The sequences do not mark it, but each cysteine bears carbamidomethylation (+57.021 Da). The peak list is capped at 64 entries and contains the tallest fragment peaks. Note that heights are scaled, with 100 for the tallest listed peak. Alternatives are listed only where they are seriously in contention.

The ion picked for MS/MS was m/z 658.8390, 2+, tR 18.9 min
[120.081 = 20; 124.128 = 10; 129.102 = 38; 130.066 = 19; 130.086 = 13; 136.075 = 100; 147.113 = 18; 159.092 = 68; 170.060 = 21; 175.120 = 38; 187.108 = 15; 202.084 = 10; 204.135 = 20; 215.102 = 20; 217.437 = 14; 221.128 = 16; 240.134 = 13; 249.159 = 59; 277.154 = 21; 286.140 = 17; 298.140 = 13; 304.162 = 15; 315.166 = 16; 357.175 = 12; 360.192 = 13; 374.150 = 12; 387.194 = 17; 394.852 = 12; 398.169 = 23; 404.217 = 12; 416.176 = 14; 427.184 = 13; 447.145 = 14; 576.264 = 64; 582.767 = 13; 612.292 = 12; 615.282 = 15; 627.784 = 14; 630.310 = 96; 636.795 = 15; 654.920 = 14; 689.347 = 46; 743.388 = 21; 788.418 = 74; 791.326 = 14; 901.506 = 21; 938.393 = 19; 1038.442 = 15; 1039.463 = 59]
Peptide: VDNSIVIGDQEK
P(correct): 0.99
Other contenders: -
Formula: C55H93N15O22 | Monoisotopic mass: 1315.6620 Da | Error: +1.1 ppm | Matched intensity: 33% | Cleavages seen: 7 of 11 | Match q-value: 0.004 | From protein: Uncharacterized protein (H312_03104, A0A059EXN5) | Residues: 222-233 | Species: Anncaliia algerae | Measured neutral mass: 1315.663 Da | Residues whose order the peaks leave open: V1-D2, N3-S4, G8-D9, Q10-E11
Fragment matches: 788.418 is y(7); 576.264 is y(5); 689.347 is y(6); 129.102 is y(1)-18; 398.169 is b(4)-18; 901.506 is y(8); 215.102 is b(2); 147.113 is y(1); 286.140 is int. IGD; 387.194 is y(3)-17; 315.166 is int. NSI; 187.108 is a(2); 416.176 is b(4); 130.086 is y(1)-17; 404.217 is y(3)

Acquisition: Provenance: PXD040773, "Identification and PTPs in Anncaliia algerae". Species: Anncaliia algerae. Proteolysis was carried out with trypsin. Mass spectrometer Q Exactive HF, fragmentation HCD.